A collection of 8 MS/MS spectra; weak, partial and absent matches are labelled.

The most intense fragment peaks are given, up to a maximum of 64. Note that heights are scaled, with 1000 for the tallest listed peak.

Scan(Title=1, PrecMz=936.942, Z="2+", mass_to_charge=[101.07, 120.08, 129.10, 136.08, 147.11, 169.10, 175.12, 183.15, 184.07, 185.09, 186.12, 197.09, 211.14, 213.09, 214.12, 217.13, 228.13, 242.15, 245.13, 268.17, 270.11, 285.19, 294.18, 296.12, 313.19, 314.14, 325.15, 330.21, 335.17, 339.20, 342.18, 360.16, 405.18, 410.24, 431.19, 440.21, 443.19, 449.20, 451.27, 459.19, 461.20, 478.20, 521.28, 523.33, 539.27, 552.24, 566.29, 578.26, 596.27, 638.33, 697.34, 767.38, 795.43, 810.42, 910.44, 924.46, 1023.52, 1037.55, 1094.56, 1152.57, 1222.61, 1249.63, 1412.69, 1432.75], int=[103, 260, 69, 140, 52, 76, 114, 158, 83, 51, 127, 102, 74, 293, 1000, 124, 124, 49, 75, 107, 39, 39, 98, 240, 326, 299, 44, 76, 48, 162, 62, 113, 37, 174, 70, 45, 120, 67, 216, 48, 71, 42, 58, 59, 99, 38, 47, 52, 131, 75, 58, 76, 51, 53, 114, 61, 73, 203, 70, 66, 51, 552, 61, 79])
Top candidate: FPDTYPDLNLMDLYR, 99%
Bonds covered: 12 of 14 | Precursor neutral mass: 1871.869 Da
Fragment assignments:
y1+ +R	175.12
y3+ +LY	451.27
y4+ +D	566.29
y5+ +M	697.34
y6+ +L	810.42
y7+ +N	924.46
y8+ +L	1037.55
y9+ +D	1152.57
y10+ +P	1249.63
y11+ +Y	1412.69
b2+ +FP	245.13
b3+ +D	360.16
b4+ +T	461.20
b4-H2O+	443.19
a2+	217.13
internal-PDT-H2O	296.12
internal-PDT	314.14
internal-PDLN	440.21
imm F	120.08
imm Y	136.08

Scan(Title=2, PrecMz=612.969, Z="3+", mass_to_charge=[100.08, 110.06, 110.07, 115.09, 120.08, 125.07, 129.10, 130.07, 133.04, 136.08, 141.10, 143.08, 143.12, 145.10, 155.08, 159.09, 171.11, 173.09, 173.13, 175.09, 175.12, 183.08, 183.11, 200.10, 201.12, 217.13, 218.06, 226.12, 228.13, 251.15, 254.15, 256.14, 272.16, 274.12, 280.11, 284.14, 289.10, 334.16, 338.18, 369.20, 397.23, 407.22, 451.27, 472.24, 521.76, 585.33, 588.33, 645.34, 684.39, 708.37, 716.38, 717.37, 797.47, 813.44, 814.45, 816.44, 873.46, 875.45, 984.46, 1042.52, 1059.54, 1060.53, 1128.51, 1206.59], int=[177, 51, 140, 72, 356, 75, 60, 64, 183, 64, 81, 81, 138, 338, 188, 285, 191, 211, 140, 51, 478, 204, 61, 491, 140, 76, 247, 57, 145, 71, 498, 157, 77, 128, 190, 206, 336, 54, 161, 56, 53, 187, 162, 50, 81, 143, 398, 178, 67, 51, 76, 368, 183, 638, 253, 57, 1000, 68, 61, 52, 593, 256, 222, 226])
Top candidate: ATVAAGC[+57.0215]FWGVEHLYR, 99%
Bonds covered: 10 of 15 | Precursor neutral mass: 1835.885 Da
Fragment assignments:
y1+ +R	175.12
y2+ +Y	338.18
y3+ +L	451.27
y4+ +H	588.33
y5+ +E	717.37
y6+ +V	816.44
y7+ +G	873.46
y8+ +W	1059.54
b2+ +AT	173.09
b3+ +V	272.16
y8-NH3+	1042.52
y8-NH3++	521.76
b2-H2O+	155.08
b3-H2O+	254.15
a2+	145.10
internal-AA-CO	115.09
internal-AA	143.08
internal-VA-CO	143.12
internal-VA	171.11
internal-TV-CO	173.13
internal-TV-H2O	183.11
internal-AAG	200.10
internal-TV	201.12
internal-GC[+57.0215]	218.06
internal-HL	251.15
internal-AGC[+57.0215]	289.10
internal-FW	334.16
imm H	110.07
imm F	120.08
imm C(cam)	133.04
imm Y	136.08
imm W	159.09

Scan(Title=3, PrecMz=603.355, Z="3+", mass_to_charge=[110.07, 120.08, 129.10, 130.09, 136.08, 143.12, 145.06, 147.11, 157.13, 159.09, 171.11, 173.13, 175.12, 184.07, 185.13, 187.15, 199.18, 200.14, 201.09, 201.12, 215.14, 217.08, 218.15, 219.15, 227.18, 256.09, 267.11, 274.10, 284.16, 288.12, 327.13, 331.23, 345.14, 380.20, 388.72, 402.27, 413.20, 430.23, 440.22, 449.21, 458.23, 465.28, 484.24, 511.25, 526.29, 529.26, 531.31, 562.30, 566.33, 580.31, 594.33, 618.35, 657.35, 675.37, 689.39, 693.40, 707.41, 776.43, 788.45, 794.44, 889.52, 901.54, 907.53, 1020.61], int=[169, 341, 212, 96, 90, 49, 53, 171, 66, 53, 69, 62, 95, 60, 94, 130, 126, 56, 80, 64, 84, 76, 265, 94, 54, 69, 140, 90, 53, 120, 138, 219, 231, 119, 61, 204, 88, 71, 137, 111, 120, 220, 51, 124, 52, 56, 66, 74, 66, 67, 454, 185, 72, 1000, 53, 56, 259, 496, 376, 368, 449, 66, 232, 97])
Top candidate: TLIHEISLLLGSEALAK, 99%
Bonds covered: 14 of 16 | Precursor neutral mass: 1807.043 Da
Fragment assignments:
y1+ +K	147.11
y2+ +A	218.15
y3+ +L	331.23
y4+ +A	402.27
y5+ +E	531.31
y6+ +S	618.35
y7+ +G	675.37
y8+ +L	788.45
y9+ +L	901.54
b2+ +TL	215.14
b4+ +IH	465.28
b5+ +E	594.33
b6+ +I	707.41
b7+ +S	794.44
b8+ +L	907.53
b9+ +L	1020.61
y1-H2O+	129.10
y1-NH3+	130.09
y2-H2O+	200.14
y2-NH3+	201.12
y7-H2O+	657.35
b6-H2O+	689.39
b7-H2O+	776.43
b7-H2O++	388.72
b8-H2O+	889.52
a2+	187.15
a5+	566.33
internal-LG-CO	143.12
internal-GS	145.06
internal-AL-CO	157.13
internal-LG	171.11
internal-AL	185.13
internal-LI-CO	199.18
internal-EA	201.09
internal-SE	217.08
internal-LI	227.18
internal-GSE-H2O	256.09
internal-HE	267.11
internal-GSE	274.10
internal-SEA	288.12
internal-GSEA	345.14
internal-IHE	380.20
imm H	110.07

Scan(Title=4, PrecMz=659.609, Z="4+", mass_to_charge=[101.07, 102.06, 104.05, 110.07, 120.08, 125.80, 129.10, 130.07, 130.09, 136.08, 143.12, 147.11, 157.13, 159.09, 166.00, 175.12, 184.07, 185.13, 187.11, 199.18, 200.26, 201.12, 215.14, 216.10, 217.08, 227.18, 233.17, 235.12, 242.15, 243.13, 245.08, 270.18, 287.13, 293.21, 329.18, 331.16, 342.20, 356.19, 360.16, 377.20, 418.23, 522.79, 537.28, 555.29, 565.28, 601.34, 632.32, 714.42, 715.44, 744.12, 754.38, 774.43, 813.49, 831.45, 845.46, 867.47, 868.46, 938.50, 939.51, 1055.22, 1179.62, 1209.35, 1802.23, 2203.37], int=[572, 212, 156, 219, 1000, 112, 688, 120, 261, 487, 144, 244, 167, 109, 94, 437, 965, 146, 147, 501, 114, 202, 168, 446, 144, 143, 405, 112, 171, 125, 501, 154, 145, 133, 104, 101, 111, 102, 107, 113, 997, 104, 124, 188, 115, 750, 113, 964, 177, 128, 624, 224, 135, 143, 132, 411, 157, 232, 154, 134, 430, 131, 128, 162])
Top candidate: KLMDILVDEASQILQALAQHPSSK, 90%
Bonds covered: 10 of 23 | Precursor neutral mass: 2634.407 Da
Fragment assignments:
y1+ +K	147.11
y4+ +PSS	418.23
y5+ +H	555.29
y7+ +AQ	754.38
y8+ +L	867.47
y9+ +A	938.50
y10+++ +Q	356.19
b5+	601.34
b6+ +L	714.42
b7+ +V	813.49
y1-H2O+	129.10
y1-NH3+	130.09
y5-H2O+	537.28
y16-H2O++	845.46
internal-ASQ	287.13
internal-SQI	329.18
internal-DIL	342.20
internal-LMD	360.16
imm Q	101.07
imm E	102.06
imm M	104.05
imm H	110.07

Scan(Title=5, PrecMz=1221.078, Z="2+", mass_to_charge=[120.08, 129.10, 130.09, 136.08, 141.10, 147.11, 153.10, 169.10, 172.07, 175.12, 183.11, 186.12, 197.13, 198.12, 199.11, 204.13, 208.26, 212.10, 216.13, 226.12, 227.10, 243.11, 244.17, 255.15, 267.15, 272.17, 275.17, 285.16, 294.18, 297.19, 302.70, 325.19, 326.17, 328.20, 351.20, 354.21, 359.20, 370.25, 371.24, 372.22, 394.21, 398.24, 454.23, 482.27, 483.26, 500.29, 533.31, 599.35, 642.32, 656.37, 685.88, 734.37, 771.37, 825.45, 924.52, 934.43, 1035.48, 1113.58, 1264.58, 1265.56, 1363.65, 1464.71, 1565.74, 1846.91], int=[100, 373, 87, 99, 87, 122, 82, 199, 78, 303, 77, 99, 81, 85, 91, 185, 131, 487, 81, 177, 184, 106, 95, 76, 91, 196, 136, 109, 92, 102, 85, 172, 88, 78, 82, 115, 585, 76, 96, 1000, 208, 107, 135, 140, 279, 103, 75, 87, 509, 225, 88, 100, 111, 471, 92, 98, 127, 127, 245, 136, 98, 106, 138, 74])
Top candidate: NGAPNIS[+79.9663]PTLVEEDVPEVQPAGK, 80% or NGAPNISPT[+79.9663]LVEEDVPEVQPAGK, 10%
Positional isomers that this scan does not fully resolve.
Precursor neutral mass: 2440.141 Da
Fragment assignments for the leading candidate:
y1+ +K	147.11
y2+ +G	204.13
y3+ +A	275.17
y4+ +P	372.22
y5+ +Q	500.29
y6+ +V	599.35
y8+ +PE	825.45
y9+ +V	924.52
b2+ +NG	172.07
b3+ +A	243.11
y1-H2O+	129.10
y1-NH3+	130.09
y2-H2O+	186.12
y4-H2O+	354.21
y5-NH3+	483.26
internal-GAP	226.12
internal-PNI	325.19
internal-VPE	326.17
internal-PEVQ	454.23

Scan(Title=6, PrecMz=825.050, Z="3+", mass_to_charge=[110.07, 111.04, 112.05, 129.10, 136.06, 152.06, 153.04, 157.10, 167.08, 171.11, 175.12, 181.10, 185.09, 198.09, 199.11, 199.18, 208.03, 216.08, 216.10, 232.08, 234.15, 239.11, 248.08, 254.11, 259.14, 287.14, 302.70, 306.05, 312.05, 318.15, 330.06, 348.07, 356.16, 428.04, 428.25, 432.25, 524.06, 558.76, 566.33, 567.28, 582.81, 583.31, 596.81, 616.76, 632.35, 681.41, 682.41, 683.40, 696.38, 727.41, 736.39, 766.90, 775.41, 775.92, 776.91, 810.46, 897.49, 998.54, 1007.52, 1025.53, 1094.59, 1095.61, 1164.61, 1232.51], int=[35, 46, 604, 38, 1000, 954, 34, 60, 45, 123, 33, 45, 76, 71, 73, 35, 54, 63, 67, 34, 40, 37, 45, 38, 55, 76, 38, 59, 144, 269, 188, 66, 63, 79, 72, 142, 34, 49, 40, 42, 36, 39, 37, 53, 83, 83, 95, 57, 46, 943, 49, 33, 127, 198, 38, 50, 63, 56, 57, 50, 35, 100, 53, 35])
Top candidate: LITHTSTSTTPTPSSSSSST[+79.9663]PTSK, 20% or LITHTSTSTTPTPSSSSS[+79.9663]STPTSK, 10% or LITHTSTSTTPTPSSSSSS[+79.9663]TPTSK, 10% or LITHTSTSTTPTPSSSS[+79.9663]SSTPTSK, 10% or something unlisted, 50%
Positional isomers that this scan does not fully resolve.
Precursor neutral mass: 2472.128 Da
Fragment assignments for the leading candidate:
y2+ +SK	234.15
y4+ +PT	432.25
y12+	1232.51
y12++	616.76
b5+	566.33
y1-H2O+	129.10
b7-H2O+	736.39
b10-H2O+	1025.53
a2+	199.18
imm H	110.07

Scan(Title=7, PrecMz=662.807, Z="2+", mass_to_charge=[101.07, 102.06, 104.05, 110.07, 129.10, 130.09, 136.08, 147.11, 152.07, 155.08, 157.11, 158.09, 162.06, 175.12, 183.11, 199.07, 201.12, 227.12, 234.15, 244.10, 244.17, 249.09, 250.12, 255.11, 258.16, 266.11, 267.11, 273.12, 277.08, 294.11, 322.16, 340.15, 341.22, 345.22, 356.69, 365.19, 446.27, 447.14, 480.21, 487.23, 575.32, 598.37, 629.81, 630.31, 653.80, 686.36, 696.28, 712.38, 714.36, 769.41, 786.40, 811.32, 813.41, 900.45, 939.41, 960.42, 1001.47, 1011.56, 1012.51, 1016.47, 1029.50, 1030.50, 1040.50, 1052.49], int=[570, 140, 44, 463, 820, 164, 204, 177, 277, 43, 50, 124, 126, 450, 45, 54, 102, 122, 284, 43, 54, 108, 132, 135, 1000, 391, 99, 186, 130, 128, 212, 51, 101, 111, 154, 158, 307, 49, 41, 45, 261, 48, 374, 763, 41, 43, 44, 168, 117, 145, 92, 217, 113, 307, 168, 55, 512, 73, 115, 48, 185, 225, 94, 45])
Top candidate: GSQLKDDTDMSK, 90%
Bonds covered: 8 of 11 | Precursor neutral mass: 1323.599 Da
Fragment assignments:
y1+ +K	147.11
y2+ +S	234.15
y3+ +M	365.19
y4+ +D	480.21
y6+ +DT	696.28
y7+ +D	811.32
y8+ +K	939.41
y9+ +L	1052.49
b3+ +GSQ	273.12
b9+	960.42
y1-H2O+	129.10
y1-NH3+	130.09
b3-H2O+	255.11
parent-H2O++	653.80
imm Q	101.07
imm M	104.05

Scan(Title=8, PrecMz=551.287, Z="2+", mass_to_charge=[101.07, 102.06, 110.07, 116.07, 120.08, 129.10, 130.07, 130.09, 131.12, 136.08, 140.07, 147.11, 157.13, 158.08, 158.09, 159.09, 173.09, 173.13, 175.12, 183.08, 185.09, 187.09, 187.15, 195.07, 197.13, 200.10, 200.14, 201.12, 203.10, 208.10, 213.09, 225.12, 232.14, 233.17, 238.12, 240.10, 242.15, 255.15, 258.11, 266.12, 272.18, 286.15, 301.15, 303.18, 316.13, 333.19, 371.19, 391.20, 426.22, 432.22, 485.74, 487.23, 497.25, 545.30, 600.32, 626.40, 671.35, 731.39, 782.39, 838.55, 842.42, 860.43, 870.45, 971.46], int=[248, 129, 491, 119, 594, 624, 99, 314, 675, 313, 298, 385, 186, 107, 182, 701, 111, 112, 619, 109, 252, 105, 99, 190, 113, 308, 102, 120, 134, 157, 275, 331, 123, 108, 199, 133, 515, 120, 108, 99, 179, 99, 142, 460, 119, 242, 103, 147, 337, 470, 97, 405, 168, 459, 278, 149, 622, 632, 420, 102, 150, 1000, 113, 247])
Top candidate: LQEWIEAGR, 99%
Bonds covered: 7 of 8 | Precursor neutral mass: 1100.559 Da
Fragment assignments:
y1+ +R	175.12
y2+ +G	232.14
y3+ +A	303.18
y4+ +E	432.22
y5+ +I	545.30
y6+ +W	731.39
y7+ +E	860.43
b2+ +LQ	242.15
b3+ +E	371.19
y1-NH3+	158.09
y3-NH3+	286.15
y7-H2O+	842.42
y8-NH3+	971.46
y8-H2O++	485.74
b2-NH3+	225.12
internal-QE-H2O	240.10
internal-QE	258.11
internal-EW	316.13
imm Q	101.07
imm E	102.06
imm W	159.09

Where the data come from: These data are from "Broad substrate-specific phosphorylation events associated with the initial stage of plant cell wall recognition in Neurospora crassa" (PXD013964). Taxon: Neurospora crassa. Digestion: trypsin. Acquisition was done on Q Exactive.